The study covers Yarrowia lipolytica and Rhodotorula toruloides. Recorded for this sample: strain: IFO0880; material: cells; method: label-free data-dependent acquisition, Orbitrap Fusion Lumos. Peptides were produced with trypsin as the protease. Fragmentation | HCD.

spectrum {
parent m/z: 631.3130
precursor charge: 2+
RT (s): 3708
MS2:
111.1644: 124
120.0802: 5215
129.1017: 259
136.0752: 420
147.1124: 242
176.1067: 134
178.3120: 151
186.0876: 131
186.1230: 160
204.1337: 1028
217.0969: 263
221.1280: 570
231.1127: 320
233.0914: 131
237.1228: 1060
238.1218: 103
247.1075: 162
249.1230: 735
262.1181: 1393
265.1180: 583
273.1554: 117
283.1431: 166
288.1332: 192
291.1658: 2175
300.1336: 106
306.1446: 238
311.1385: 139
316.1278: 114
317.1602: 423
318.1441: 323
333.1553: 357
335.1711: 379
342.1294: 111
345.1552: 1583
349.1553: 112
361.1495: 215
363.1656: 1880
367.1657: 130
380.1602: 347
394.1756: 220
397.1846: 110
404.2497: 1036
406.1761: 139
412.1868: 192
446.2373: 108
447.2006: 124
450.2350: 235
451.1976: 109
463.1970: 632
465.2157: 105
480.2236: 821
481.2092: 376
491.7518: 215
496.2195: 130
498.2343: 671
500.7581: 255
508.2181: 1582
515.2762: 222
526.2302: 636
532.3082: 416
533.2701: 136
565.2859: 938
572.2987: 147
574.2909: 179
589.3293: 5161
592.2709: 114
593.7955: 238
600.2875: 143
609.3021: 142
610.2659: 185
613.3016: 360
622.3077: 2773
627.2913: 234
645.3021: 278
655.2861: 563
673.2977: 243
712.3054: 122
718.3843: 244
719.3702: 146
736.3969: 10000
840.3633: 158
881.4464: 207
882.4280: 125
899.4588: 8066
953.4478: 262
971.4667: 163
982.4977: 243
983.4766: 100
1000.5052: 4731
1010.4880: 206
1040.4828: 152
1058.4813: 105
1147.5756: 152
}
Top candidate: GGFTYFGQLSGK (99%)
Modifications: none
Elemental formula: C59H84N14O17
Intensity explained: 90%
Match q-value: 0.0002
Order not shown by the fragments: none
Annotated peaks:
120.0802: F immonium
129.1017: y1-H2O+
136.0752: Y immonium
147.1124: y1+
186.0876: GQ internal
186.1230: y2-H2O+
204.1337: y2+
221.1280: FT-CO internal
231.1127: FT-H2O internal
237.1228: TY-CO internal
247.1075: TY-H2O internal
249.1230: FT internal
262.1181: b3+
265.1180: TY internal
273.1554: y3-H2O+
283.1431: YF-CO internal
288.1332: GFT-H2O internal
291.1658: y3+
306.1446: GFT internal
311.1385: YF internal
333.1553: FGQ internal
335.1711: a4+
345.1552: b4-H2O+
363.1656: b4+
394.1756: FTY-H2O internal
404.2497: y4+
412.1868: FTY internal
446.2373: FGQL internal
450.2350: y8++
491.7518: y9-H2O++
496.2195: YFGQ internal
498.2343: a5+
500.7581: y9++
508.2181: b5-H2O+
515.2762: y5-NH3+
526.2302: b5+
532.3082: y5+
565.2859: y10-H2O++
572.2987: y6-NH3+
574.2909: y10++
589.3293: y6+
593.7955: y11-H2O++
622.3077: p-H2O++
645.3021: a6+
655.2861: b6-H2O+
673.2977: b6+
712.3054: b7-H2O+
718.3843: y7-H2O+
719.3702: y7-NH3+
736.3969: y7+
840.3633: b8-H2O+
881.4464: y8-H2O+
882.4280: y8-NH3+
899.4588: y8+
953.4478: b9-H2O+
971.4667: b9+
982.4977: y9-H2O+
983.4766: y9-NH3+
1000.5052: y9+
1040.4828: b10-H2O+
1147.5756: y10+